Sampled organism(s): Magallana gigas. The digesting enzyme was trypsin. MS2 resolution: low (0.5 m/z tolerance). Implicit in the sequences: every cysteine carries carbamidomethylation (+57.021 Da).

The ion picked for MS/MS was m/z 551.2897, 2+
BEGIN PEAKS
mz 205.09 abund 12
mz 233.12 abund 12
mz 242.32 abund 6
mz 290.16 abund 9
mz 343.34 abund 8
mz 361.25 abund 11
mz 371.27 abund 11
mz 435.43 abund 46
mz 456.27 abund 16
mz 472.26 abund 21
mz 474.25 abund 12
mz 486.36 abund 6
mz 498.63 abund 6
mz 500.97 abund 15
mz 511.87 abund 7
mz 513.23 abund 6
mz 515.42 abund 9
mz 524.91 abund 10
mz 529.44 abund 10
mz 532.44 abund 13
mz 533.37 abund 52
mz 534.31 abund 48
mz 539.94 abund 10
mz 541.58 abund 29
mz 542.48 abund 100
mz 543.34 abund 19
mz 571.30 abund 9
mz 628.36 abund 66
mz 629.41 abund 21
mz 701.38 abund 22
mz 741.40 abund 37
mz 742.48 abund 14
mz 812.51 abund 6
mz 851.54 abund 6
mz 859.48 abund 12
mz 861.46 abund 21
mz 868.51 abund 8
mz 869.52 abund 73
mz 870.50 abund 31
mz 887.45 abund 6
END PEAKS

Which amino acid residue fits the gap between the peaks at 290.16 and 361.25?
The gap is 71.09, which matches alanine (A), residue mass 71.04.

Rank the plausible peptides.
  TMGALGVTHSK (high)

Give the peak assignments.
205.09 a2
233.12 b2
290.16 b3
343.34 b4-H2O
361.25 b4
371.27 y3
435.43 y9^2
456.27 b5-H2O
472.26 y4
474.25 b5
500.97 y10^2
513.23 b6-H2O
542.48 precursor-H2O^2
571.30 y5
628.36 y6
629.41 y6 iso1
741.40 y7
742.48 y7 iso1
812.51 y8
851.54 y9-H2O
868.51 b9
869.52 y9
870.50 y9 iso1

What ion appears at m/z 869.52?
The signal at m/z 869.52 corresponds to y9, namely the last 9 residues (GALGVTHSK), charge 1+.

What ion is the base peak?
m/z 542.48 is identified as precursor-H2O^2, representing the whole peptide after loss of water.

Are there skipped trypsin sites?
No site was missed.

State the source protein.
(S)-3-amino-2-methylpropionate transaminase (CGI_10025808, K1QXS3), residues 163 to 173 (shared; other genes: 1).